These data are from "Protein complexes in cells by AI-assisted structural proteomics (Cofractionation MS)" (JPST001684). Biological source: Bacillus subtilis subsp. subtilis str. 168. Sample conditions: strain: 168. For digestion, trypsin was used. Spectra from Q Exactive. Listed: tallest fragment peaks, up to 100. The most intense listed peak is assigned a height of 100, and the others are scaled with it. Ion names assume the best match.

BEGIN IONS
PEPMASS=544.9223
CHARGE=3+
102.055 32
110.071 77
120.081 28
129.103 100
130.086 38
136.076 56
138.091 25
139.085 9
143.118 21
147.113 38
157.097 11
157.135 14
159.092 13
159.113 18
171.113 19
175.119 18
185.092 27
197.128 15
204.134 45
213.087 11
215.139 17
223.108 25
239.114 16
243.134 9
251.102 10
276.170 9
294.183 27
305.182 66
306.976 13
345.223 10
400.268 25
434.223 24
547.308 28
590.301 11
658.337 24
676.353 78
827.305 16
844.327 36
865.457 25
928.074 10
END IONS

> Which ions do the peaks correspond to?
147.113 = y1+; 204.134 = y2+; 305.182 = y3+; 434.223 = y4+; 547.308 = y5+; 676.353 = y6+; 239.114 = b2+; 844.327 = b8+; 129.103 = y1-H2O+; 130.086 = y1-NH3+; 658.337 = y6-H2O+; 827.305 = b8-NH3+; 143.118 = int GI-CO; 171.113 = int GI; 215.139 = int IE-CO; 243.134 = int IE; 102.055 = immonium E; 110.071 = immonium H

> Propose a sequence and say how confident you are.
THTM[Oxidation]ENGGIELETGK
Conf.: 0.99

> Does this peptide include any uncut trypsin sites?
Missed sites: 0.

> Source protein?
Pyruvate kinase (pyk, P80885), residues 74 to 88.

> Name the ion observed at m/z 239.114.
The ion b2+ accounts for m/z 239.114: the first 2 residues (TH), charge 1+.

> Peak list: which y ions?
y1, y2, y3, y4, y5 and y6.